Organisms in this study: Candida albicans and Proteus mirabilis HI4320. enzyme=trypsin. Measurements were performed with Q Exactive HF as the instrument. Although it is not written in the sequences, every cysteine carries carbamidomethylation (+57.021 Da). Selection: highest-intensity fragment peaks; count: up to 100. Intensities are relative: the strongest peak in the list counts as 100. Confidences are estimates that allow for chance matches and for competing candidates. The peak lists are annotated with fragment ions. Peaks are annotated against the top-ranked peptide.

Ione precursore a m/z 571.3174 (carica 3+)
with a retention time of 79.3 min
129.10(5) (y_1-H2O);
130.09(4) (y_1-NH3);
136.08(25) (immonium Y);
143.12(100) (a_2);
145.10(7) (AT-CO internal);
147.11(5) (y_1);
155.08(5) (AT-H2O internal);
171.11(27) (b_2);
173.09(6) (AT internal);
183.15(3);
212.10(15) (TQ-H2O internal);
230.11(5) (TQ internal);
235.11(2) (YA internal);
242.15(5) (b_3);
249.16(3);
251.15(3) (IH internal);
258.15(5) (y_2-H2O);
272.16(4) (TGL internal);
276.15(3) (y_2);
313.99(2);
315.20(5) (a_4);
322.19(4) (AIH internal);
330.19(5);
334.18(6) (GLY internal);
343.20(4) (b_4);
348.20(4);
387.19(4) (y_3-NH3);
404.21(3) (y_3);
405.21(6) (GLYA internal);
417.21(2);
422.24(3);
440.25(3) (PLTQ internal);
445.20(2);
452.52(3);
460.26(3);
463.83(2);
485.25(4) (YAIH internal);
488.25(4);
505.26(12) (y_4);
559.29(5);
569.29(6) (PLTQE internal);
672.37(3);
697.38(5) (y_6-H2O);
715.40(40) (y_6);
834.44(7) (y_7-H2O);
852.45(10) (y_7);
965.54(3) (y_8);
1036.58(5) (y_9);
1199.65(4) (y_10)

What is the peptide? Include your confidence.
GIATGLYAIHPLTQEK (prob. 99%)